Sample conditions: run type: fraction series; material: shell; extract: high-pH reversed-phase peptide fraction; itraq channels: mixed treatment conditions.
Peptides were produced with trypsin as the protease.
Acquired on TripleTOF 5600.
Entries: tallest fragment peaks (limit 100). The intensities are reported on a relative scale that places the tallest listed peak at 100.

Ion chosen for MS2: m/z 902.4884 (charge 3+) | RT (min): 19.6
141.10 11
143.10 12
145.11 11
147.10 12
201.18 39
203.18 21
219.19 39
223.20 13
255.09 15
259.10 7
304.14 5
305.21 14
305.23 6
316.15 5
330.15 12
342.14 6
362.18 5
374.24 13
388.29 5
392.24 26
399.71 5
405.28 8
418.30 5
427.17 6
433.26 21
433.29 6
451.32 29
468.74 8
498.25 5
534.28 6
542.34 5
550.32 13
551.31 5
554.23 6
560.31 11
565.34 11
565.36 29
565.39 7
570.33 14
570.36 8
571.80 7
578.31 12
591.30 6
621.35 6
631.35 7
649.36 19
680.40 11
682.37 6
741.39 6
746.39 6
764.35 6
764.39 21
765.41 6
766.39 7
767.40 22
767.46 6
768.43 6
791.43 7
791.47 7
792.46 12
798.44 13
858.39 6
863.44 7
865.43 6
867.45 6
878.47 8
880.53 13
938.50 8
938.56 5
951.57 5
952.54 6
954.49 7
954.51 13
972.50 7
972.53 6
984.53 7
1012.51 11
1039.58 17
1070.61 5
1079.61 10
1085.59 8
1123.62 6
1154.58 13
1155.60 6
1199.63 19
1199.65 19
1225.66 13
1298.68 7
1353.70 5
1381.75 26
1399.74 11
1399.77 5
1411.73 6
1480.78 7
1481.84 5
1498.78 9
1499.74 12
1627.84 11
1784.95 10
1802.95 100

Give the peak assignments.
405.28 a(1), 451.32 y(1), 542.34 a(2), 565.36 y(2), 570.33 b(2), 571.80 b(8)++, 741.39 b(12)-NH3++, 798.44 b(4), 867.45 b(5)-H2O, 878.47 b(14)++, 954.49 b(6)-H2O, 954.51 y(16)++, 972.50 b(6), 1085.59 b(7), 1199.63 b(9), 1298.68 b(10), 1399.74 b(11), 1480.78 b(12)-H2O, 1627.84 b(13)

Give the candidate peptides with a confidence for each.
[iTRAQ8plex]-QHVESSLGGVTVEQAISNNK[iTRAQ8plex] (confidence 99%)

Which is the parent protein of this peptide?
Lipoxygenase (Ahy_A09g045482, A0A445BMH6), residues 413 to 432.

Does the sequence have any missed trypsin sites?
Zero.